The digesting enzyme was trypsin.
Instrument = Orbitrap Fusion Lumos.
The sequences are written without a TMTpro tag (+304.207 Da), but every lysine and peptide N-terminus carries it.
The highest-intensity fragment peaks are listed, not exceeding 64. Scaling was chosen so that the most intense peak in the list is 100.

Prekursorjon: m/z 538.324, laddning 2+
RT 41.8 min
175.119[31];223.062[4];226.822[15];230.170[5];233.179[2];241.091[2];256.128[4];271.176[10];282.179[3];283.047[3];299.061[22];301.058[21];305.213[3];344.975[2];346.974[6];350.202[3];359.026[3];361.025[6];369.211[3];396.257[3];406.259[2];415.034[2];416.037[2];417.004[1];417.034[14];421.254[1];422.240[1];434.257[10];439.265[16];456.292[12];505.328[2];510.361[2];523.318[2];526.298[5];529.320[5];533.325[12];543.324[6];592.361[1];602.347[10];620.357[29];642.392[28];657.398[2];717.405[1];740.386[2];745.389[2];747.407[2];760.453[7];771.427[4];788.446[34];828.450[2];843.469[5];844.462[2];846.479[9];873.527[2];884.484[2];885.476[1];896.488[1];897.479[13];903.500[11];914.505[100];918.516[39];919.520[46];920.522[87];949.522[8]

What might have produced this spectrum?
EVSPAIR 99%

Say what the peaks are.
175.119,y1
456.292,y4
543.324,y5
642.392,y6
434.257,b1
533.325,b2
620.357,b3
717.405,b4
788.446,b5
271.176,y2-17
439.265,y4-17
526.298,y5-17
602.347,b3-18
406.259,a1
505.328,a2
592.361,a3
760.453,a5
529.320,p-18^2+
256.128,int. SPA
282.179,int. PAI
369.211,int. SPAI
305.213,tag ion